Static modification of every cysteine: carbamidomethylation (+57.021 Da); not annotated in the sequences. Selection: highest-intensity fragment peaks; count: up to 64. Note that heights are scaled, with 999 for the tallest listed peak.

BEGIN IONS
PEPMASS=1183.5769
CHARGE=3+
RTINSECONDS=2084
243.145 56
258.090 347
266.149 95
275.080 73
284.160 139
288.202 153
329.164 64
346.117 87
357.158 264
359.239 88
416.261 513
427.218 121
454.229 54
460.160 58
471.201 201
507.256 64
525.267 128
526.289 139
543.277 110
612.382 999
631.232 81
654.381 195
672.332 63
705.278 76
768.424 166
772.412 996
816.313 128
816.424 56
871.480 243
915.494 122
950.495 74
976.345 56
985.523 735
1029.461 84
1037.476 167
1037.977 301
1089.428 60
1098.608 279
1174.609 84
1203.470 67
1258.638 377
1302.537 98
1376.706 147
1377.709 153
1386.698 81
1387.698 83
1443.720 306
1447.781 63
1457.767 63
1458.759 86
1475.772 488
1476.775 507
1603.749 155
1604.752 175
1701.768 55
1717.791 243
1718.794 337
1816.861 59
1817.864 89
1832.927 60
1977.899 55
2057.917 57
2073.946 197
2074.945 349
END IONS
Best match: TTVSTAFNKPLSEVPCVNCGQCINVCPVGALR, probability 0.99
Chemical formula: C149H246N44O48S4
Calculated mass: 3547.7044 Da
Mass error: +1.3 ppm
Matched intensity: 84%
Bonds covered: 17 of 31
Organism: Acetivibrio thermocellus
Interpreted peaks: y2 = 288.202, y3 = 359.239, y4 = 416.261, y6 = 612.382, y7 = 772.412, y8 = 871.480, y9 = 985.523, y10 = 1098.608, y11 = 1258.638, y12 = 1386.698, y13 = 1443.720, y14 = 1603.749, y15 = 1717.791, y16 = 1816.861, y18 = 2073.946, y18^2 = 1037.476, b9 = 950.495, b13 = 1376.706, b14 = 1475.772, b3-H2O = 284.160, b6-H2O = 543.277, b14-H2O = 1457.767, a14 = 1447.781, int(NK) = 243.145, int(PC) = 258.090, int(NC) = 275.080, int(CGQ) = 346.117, int(VPC) = 357.158, int(PLSE) = 427.218, int(NCGQ) = 460.160, int(PCVN) = 471.201, int(PLSEV) = 526.289, int(PCVNC) = 631.232, y18^2 isotope = 1037.977, b13 isotope = 1377.709, y12 isotope = 1387.698, b14-H2O isotope = 1458.759, b14 isotope = 1476.775, y14 isotope = 1604.752, y15 isotope = 1718.794, y16 isotope = 1817.864, y18 isotope = 2074.945

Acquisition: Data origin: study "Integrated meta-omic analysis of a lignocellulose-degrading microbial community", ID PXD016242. The protein sample was treated with trypsin for digestion. The instrument in this experiment was Q Exactive; ions were fragmented by HCD.